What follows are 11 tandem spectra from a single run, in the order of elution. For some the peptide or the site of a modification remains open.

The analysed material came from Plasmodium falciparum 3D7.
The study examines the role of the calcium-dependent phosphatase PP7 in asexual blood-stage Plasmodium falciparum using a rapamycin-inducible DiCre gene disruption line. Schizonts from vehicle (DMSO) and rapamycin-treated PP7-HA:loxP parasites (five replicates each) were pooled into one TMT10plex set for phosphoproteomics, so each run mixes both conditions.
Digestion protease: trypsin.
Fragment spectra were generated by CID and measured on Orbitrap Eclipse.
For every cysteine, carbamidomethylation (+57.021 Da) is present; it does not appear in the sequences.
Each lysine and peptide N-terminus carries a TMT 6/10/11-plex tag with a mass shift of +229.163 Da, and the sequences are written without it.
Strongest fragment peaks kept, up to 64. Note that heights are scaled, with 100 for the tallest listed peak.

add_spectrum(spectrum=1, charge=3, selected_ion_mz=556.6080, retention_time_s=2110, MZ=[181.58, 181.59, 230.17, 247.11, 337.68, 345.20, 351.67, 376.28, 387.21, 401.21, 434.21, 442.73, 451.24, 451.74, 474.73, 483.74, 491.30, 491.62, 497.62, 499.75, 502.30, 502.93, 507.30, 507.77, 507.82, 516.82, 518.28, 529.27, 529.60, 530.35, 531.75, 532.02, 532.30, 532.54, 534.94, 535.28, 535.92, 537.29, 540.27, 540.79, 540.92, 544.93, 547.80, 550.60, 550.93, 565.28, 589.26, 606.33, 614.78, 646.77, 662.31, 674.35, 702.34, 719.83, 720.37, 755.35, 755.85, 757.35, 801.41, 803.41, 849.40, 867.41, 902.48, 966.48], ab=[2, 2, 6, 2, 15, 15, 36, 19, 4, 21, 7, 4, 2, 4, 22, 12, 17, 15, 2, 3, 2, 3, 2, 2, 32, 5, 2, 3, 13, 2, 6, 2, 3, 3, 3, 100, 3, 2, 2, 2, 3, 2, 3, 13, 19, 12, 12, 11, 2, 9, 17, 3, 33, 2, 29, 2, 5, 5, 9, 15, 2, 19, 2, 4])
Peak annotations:
  376.28 y1 +K
  491.30 y2 +D
  606.33 y3 +D
  720.37 y4 +N
  867.41 y5 +M[+15.9949]
  434.21 y5++
  966.48 y6 +V
  483.74 y6++
  662.31 y9++ +GYH
  345.20 b1 +N[+0.9840]
  565.28 b3 +GY
  702.34 b4 +H
  351.67 b4++
  801.41 b5 +V
  401.21 b5++
  474.73 b6++ +M[+15.9949]
  531.75 b7++ +N
  589.26 b8++ +D
  646.77 b9++ +D
  803.41 y5-CH4SO
  849.40 y5-H2O
  902.48 y6-CH4SO
  451.74 y6-CH4SO++
  537.29 a3
  674.35 a4
  535.28 precursor-CH4SO+++
  550.60 precursor-H2O+++
  550.93 precursor-NH3+++
  247.11 int. VM[+15.9949]
  230.17 intact tag
Leading candidate: N[+0.9840]GYHVM[+15.9949]NDDK
Confidence: 99%
Alternatives: none

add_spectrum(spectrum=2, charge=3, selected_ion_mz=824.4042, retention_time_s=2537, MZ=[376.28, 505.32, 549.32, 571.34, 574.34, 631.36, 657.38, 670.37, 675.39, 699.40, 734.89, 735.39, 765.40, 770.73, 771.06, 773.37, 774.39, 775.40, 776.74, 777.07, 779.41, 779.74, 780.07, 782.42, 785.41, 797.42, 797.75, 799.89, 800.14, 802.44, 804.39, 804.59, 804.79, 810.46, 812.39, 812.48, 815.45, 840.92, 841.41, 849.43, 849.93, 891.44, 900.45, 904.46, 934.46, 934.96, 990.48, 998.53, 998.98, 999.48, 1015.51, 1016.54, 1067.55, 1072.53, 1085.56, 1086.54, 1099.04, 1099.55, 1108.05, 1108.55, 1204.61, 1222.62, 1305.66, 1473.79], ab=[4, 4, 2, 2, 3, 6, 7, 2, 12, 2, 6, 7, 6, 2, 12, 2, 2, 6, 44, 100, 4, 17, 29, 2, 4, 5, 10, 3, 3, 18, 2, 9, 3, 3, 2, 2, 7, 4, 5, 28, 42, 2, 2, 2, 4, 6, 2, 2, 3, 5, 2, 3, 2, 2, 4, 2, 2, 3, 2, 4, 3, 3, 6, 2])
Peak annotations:
  376.28 y1 +K
  505.32 y2 +E
  773.37 y4 +TS[+79.9663]
  571.34 b3 +NNI
  699.40 b4 +Q
  812.48 b5 +L
  549.32 b7++ +RE
  670.37 b9++ +NQ
  734.89 b10++ +E
  849.43 b12++ +ND
  574.34 y3-H3PO4
  675.39 y4-H3PO4
  904.46 y6-H3PO4
  840.92 b12-NH3++
  891.44 b13-NH3++
  934.46 b14-H3PO4++
  998.98 b15-H3PO4++
  735.39 b10++ isotope
  841.41 b12-NH3++ isotope
  849.93 b12++ isotope
  934.96 b14-H3PO4++ isotope
  999.48 b15-H3PO4++ isotope
Leading candidate: NNIQLRENQENDTS[+79.9663]EK as its M+1 isotope
Confidence: 85%
Alternatives: NNIQLRENQENDT[+79.9663]SEK as its M+1 isotope (confidence 15%)
Positional isomers that this scan does not fully resolve.

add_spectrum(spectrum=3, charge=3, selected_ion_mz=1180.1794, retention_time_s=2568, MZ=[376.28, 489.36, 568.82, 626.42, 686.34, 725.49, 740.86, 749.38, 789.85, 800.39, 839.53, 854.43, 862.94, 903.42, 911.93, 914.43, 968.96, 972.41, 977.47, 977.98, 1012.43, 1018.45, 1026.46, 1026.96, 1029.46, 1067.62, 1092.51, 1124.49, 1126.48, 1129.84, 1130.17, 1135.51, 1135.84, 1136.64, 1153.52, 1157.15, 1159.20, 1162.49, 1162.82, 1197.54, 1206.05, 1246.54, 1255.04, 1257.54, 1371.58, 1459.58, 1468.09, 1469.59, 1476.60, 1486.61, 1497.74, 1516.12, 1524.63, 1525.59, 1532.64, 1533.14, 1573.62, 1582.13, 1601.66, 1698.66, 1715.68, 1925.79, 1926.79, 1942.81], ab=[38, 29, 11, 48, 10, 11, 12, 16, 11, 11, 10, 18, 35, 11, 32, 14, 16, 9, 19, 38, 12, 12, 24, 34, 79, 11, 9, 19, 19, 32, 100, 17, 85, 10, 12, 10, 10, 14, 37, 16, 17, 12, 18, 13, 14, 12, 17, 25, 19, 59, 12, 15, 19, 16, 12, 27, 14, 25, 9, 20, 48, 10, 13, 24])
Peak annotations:
  376.28 y1 +K
  489.36 y2 +I
  626.42 y3 +H
  725.49 y4 +V
  839.53 y5 +N
  1067.62 y7 +NN
  911.93 y13++
  1026.46 y15++ +ND
  1255.04 y19++
  686.34 b4
  800.39 b5 +N
  914.43 b6 +N
  1029.46 b7 +D
  1257.54 b9 +NN
  1371.58 b10 +N
  1486.61 b11 +D
  1715.68 b13 +ND
  1942.81 b15 +NI
  1136.64 y8-H3PO4
  568.82 y8-H3PO4++
  1497.74 y11-H3PO4
  749.38 y11-H3PO4++
  789.85 y11-NH3++
  862.94 y13-H3PO4++
  903.42 y13-NH3++
  977.47 y15-H3PO4++
  1206.05 y19-H3PO4++
  1246.54 y19-NH3++
  1012.43 b7-NH3
  1126.48 b8-NH3
  1469.59 b11-NH3
  1698.66 b13-NH3
  1925.79 b15-NH3
  1532.64 b25-H3PO4++
  977.98 y15-H3PO4++ isotope
  1026.96 y15++ isotope
  1533.14 b25-H3PO4++ isotope
  1926.79 b15-NH3 isotope
Leading candidate: NNNNNNDNNNDNDNICSNS[+79.9663]NNNVHIK as its M+1 isotope
Confidence: 95%
Alternatives: none

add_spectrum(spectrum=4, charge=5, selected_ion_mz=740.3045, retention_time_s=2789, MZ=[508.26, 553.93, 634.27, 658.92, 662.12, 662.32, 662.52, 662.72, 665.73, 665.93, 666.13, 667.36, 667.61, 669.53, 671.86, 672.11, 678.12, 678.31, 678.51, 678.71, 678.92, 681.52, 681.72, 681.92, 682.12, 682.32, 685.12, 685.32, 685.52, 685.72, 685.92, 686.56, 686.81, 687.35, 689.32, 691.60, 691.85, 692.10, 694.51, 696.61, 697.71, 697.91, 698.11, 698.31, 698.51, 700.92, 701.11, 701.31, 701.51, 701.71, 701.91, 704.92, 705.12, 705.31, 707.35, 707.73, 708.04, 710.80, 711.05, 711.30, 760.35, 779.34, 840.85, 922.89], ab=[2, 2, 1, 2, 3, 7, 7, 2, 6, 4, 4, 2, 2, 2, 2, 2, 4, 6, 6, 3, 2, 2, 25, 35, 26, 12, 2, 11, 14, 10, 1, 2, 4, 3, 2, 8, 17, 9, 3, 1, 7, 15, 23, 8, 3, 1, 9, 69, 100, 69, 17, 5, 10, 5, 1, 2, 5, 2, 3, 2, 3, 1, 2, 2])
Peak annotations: nothing assigned
Leading candidate: not identified

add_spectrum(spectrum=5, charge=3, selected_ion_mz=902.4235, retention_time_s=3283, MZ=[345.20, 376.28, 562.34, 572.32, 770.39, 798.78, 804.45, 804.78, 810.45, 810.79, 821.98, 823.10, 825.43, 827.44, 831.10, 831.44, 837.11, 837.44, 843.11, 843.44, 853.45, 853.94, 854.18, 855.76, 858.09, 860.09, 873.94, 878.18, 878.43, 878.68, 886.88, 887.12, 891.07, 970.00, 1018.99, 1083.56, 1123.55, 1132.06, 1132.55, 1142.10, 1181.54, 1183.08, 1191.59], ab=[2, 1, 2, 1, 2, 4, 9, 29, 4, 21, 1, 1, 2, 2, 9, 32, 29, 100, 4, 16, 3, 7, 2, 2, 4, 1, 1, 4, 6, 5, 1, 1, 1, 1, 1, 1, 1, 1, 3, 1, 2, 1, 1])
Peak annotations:
  376.28 y1 +K
  562.34 y3 +GE
  345.20 b1 +D
  572.32 b3 +NI
  1132.06 y15-H3PO4++
  770.39 b5-H3PO4
Leading candidate: DNIS[+79.9663]ESS[+79.9663]KRS[+79.9663]NNIGEK
Confidence: 25%
Alternatives: DNIS[+79.9663]ES[+79.9663]SKRS[+79.9663]NNIGEK (confidence 20%); DNIS[+79.9663]ES[+79.9663]S[+79.9663]KRSNNIGEK (confidence 15%); DNISES[+79.9663]S[+79.9663]KRS[+79.9663]NNIGEK (confidence 10%); something else (confidence 30%)
Positional isomers that this scan does not fully resolve.

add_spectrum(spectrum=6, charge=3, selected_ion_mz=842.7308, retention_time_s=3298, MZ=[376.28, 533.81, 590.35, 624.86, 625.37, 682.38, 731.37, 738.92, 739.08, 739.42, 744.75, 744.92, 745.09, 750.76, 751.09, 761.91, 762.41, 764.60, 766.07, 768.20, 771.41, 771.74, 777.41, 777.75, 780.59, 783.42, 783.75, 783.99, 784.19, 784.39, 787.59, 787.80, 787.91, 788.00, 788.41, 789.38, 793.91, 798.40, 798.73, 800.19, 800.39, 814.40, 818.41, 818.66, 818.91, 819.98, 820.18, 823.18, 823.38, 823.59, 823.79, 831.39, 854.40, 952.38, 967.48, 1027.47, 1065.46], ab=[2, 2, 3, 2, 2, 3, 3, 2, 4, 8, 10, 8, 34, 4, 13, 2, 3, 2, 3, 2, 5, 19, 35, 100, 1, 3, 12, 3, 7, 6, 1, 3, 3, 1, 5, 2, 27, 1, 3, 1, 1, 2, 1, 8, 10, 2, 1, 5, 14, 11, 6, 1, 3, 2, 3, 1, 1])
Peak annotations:
  376.28 y1 +K
  952.38 y5
  1065.46 y6 +I
  533.81 b5++
  590.35 b6++ +L
  731.37 b8++ +S[+79.9663]D
  787.91 b9++ +I
  854.40 y5-H3PO4
  967.48 y6-H3PO4
  624.86 b7-H3PO4++
  682.38 b8-H3PO4++
  738.92 b9-H3PO4++
  625.37 b7-H3PO4++ isotope
  788.41 b9++ isotope
Leading candidate: KNNNHLS[+79.9663]DIS[+79.9663]QNS[+79.9663]K
Confidence: 85%
Alternatives: something else (confidence 15%)

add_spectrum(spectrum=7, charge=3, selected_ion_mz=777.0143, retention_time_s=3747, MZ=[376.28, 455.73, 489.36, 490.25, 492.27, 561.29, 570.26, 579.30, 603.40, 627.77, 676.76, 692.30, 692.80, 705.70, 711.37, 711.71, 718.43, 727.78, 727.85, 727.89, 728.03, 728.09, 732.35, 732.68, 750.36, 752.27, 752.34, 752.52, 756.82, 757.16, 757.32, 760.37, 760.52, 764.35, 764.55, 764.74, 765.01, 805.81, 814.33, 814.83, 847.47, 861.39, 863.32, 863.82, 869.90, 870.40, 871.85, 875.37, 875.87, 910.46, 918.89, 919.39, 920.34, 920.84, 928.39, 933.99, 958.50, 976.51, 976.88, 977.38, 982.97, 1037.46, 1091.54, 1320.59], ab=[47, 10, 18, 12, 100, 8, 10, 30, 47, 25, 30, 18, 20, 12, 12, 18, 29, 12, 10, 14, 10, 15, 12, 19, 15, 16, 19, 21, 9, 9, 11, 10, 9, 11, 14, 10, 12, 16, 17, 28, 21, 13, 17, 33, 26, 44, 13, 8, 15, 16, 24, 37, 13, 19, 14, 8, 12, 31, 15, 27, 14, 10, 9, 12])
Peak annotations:
  376.28 y1 +K
  489.36 y2 +I
  603.40 y3 +N
  718.43 y4 +D
  847.47 y5 +E
  976.51 y6 +E
  1091.54 y7 +D
  875.37 y12++
  918.89 y13++ +S
  492.27 b2 +FD
  579.30 b3 +S
  910.46 b6 +PPH
  455.73 b6++
  676.76 b9++ +S[+79.9663]CD
  805.81 b11++ +EE
  863.32 b12++ +D
  920.34 b13++ +N
  976.88 b14++ +I
  958.50 y6-H2O
  1320.59 y9-H3PO4
  869.90 y13-H3PO4++
  561.29 b3-H2O
  490.25 b7-H3PO4++
  570.26 b8-H3PO4++
  627.77 b9-H3PO4++
  692.30 b10-H3PO4++
  756.82 b11-H3PO4++
  814.33 b12-H3PO4++
  692.80 b10-H3PO4++ isotope
  757.32 b11-H3PO4++ isotope
  814.83 b12-H3PO4++ isotope
  863.82 b12++ isotope
  870.40 y13-H3PO4++ isotope
  875.87 y12++ isotope
  919.39 y13++ isotope
  920.84 b13++ isotope
  977.38 b14++ isotope
Leading candidate: FDSPPHS[+79.9663]CDEEDNIK as its M+1 isotope
Confidence: 99%
Alternatives: none

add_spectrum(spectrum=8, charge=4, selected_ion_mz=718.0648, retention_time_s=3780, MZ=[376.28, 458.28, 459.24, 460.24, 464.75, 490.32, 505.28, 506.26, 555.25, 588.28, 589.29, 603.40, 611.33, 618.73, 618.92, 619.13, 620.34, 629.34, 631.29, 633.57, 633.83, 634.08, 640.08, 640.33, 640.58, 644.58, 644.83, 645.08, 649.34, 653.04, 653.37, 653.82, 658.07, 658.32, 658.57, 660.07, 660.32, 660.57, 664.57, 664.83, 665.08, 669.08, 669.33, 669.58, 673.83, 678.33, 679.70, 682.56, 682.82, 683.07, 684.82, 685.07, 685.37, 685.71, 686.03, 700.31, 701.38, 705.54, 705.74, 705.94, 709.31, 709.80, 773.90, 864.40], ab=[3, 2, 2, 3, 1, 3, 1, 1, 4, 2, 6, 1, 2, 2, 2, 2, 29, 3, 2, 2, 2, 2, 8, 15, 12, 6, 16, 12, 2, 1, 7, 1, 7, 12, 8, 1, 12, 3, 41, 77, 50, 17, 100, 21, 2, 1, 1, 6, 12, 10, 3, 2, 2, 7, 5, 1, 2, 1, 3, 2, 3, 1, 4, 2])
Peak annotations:
  376.28 y1 +K
  490.32 y2 +N
  458.28 b2 +LD
  669.33 b9++
  620.34 b9-H3PO4++
  660.32 b9-H2O++
  773.90 b12-H3PO4++
  864.40 b13-H2O++
Leading candidate: LDQS[+79.9663]NINSRGSYTS[+79.9663]S[+79.9663]HYNK
Confidence: 10%
Alternatives: LDQS[+79.9663]NINS[+79.9663]RGSYTSS[+79.9663]HYNK (confidence 5%); LDQS[+79.9663]NINS[+79.9663]RGSYTS[+79.9663]SHYNK (confidence 5%); LDQS[+79.9663]NINSRGSYT[+79.9663]SS[+79.9663]HYNK (confidence 5%); something else (confidence 75%)
Positional isomers that this scan does not fully resolve.

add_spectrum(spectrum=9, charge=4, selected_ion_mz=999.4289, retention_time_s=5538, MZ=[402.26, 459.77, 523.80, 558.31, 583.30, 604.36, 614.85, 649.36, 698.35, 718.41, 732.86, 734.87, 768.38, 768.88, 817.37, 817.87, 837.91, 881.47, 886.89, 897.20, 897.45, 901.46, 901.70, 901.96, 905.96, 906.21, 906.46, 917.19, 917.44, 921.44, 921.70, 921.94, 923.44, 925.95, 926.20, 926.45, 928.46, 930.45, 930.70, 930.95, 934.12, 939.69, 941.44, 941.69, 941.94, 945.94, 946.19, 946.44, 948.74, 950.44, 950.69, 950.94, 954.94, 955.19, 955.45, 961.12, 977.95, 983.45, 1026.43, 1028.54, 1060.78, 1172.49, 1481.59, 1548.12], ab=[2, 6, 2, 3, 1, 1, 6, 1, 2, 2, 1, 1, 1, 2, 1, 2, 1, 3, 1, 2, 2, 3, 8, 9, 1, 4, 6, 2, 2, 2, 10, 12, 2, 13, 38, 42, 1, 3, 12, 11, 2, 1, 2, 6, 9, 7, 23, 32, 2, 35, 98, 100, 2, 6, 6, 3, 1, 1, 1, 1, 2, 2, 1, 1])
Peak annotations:
  604.36 y3 +NNK
  718.41 y4 +N
  881.47 y5 +Y
  1028.54 y6 +F
  583.30 y7++ +H
  817.87 y11++
  1026.43 y14++ +S[+79.9663]IH
  1172.49 y16++ +YE
  402.26 b3++ +TKD
  459.77 b4++ +D
  523.80 b5++ +Q
  768.88 y11-H3PO4++
  558.31 b6-H3PO4++
  614.85 b7-H3PO4++
  698.35 b8-H3PO4++
  817.37 b10-H2O++
  923.44 b12-H3PO4++
Leading candidate: TKDDQS[+79.9663]LS[+79.9663]SAYES[+79.9663]IHSS[+79.9663]TNHFYNNNK
Confidence: 40%
Alternatives: TKDDQS[+79.9663]LS[+79.9663]SAYES[+79.9663]IHS[+79.9663]STNHFYNNNK (confidence 25%); TKDDQS[+79.9663]LS[+79.9663]SAYES[+79.9663]IHSST[+79.9663]NHFYNNNK (confidence 10%); something else (confidence 25%)
Positional isomers that this scan does not fully resolve.

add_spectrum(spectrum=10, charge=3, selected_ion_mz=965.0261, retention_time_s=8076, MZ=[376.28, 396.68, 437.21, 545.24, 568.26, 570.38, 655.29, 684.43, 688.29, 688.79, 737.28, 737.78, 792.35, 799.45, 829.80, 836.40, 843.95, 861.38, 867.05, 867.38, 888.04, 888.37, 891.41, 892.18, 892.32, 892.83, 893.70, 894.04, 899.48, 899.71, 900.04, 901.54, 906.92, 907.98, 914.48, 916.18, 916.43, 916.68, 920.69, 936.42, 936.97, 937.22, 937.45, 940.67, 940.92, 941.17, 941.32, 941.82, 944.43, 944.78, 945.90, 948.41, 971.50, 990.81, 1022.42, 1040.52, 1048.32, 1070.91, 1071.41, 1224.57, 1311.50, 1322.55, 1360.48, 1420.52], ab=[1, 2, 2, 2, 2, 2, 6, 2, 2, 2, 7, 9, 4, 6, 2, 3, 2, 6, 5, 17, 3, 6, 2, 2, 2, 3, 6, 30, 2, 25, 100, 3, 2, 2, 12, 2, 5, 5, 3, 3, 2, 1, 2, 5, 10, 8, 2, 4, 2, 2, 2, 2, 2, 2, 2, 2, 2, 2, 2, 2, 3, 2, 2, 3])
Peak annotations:
  437.21 y3 +FDR
  568.26 y4 +M
  655.29 y5 +S
  792.35 y6 +H
  396.68 y6++
  891.41 y7 +V
  737.28 y12++
  570.38 b3 +NIL
  684.43 b4 +N
  799.45 b5 +D
  914.48 b6 +D
  971.50 b7 +G
  1420.52 b10 +S[+79.9663]S[+79.9663]D
  545.24 y9-H3PO4++
  688.29 y12-H3PO4++
  1040.52 b8-H3PO4
  1322.55 b10-H3PO4
  1070.91 b17-H3PO4++
  688.79 y12-H3PO4++ isotope
  737.78 y12++ isotope
  1071.41 b17-H3PO4++ isotope
Leading candidate: NILNDDGS[+79.9663]S[+79.9663]DGNDT[+79.9663]DVHSMFDR
Confidence: 98%
Alternatives: none

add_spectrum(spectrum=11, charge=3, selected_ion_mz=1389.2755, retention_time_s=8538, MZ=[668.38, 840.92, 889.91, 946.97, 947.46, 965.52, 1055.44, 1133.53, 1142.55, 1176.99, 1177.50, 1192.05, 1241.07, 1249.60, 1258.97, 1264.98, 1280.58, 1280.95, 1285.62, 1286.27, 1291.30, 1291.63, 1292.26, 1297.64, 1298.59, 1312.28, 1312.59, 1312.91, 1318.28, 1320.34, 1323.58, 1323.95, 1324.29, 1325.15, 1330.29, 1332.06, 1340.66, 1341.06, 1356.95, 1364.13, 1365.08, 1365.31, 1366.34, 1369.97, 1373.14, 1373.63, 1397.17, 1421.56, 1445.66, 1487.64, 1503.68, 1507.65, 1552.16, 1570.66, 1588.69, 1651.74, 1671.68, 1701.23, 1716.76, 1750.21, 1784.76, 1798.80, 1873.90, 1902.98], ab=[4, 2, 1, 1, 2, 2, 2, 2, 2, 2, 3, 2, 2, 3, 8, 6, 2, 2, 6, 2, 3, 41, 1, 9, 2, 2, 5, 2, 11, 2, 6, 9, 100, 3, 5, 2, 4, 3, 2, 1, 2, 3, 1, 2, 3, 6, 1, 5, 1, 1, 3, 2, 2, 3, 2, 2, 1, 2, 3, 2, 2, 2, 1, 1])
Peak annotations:
  668.38 y3 +YEK
  1570.66 y10
  1784.76 y12 +VD
  1373.14 y18++
  1421.56 b7
  889.91 b8++ +K
  1241.07 b14++
  1298.59 b15++ +D
  1552.16 b19++
  965.52 y6-H3PO4
  1364.13 y18-H2O++
  1323.58 b7-H3PO4
  840.92 b8-H3PO4++
  946.97 b10-H3PO4++
  1142.55 b13-H3PO4++
  1249.60 b15-H3PO4++
  1445.66 b18-H3PO4++
  947.46 b10-H3PO4++ isotope
  1373.63 y18++ isotope
Leading candidate: S[+79.9663]AS[+79.9663]KS[+79.9663]FDKPDIYDVDYNDDIS[+79.9663]DYEK
Confidence: 85%
Alternatives: something else (confidence 15%)